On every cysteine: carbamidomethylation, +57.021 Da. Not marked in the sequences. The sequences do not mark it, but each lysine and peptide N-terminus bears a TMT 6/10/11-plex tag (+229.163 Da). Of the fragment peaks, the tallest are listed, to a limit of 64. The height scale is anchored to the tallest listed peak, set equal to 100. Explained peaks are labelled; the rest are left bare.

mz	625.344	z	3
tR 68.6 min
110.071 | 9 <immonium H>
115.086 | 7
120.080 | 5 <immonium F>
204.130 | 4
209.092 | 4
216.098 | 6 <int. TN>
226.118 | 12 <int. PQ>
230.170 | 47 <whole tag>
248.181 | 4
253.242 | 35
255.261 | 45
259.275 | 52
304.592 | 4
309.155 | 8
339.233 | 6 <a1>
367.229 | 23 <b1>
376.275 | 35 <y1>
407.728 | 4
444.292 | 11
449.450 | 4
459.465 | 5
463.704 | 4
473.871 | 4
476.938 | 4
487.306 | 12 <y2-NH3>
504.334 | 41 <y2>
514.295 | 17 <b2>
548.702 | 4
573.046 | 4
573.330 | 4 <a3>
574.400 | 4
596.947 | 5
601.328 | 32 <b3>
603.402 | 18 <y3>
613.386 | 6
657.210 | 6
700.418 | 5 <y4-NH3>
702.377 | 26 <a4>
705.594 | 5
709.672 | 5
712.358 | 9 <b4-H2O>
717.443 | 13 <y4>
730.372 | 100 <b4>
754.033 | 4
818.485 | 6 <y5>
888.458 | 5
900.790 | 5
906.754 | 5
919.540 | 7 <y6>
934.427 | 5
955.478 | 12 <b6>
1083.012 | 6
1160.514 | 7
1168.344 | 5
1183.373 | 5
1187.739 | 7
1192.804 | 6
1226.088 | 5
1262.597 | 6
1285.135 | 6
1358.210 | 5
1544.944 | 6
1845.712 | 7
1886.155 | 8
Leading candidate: HFSEPQTTNVQK (prob. 99%)
Mods: only the fixed ones
Formula: C77[13C]8H134N20[15N]2O25
Bond coverage: 10 of 11
From protein: LIM zinc-binding domain-containing protein (MGAL_10B024771, A0A8B6G3C6)
Position in protein: 247-258
Order not fixed by the main ion series: P5-Q6

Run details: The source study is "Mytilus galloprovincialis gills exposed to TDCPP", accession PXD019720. The sample under study is from Mytilus galloprovincialis. Experimental condition: run type: fraction series; material: gills; mixed conditions: control, solvent control (acetone) and TDCPP 10 µg/L at 7 and 28 days; extract: high pH reversed-phase peptide fraction; fraction: fraction 7. For digestion, trypsin was used. What were the spectra measured on? LTQ Orbitrap Elite.